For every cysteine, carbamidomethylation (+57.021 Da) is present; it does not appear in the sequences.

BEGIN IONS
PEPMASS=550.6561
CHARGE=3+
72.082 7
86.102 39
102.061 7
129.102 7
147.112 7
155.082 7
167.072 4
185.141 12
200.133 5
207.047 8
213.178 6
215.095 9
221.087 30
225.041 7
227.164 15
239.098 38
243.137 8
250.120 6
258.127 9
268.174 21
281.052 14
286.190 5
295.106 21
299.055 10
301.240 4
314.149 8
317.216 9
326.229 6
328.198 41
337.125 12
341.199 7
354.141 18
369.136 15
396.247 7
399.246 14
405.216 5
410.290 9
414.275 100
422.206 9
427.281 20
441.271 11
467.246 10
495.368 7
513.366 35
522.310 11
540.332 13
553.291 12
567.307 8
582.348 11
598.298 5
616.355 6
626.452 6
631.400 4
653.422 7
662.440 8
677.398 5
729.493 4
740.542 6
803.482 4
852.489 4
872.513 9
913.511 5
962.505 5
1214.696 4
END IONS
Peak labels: 147.112 y1, 317.216 y3, 414.275 y4, 328.198 b3, 540.332 b5, 653.422 b6, 129.102 y1-H2O, 522.310 b5-H2O, 441.271 int DVLL, 72.082 imm(V)
Call: IVDVLLEQNIVPGIK - 0.90
Molecular formula: C76H132N18O22 | Calculated monoisotopic mass: 1648.9764 Da | Cleavages seen: 6 of 14 | Neutral mass: 1648.946 Da

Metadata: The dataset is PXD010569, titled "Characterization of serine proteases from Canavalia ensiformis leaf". Sample origin: Canavalia ensiformis. Sample conditions: run type: fraction series; material: leaf; extract: water extract, benzamidine-sepharose affinity eluate (serine protease enriched); fraction: gel band 8. Protease used: trypsin. The instrument used was Q-Tof micro.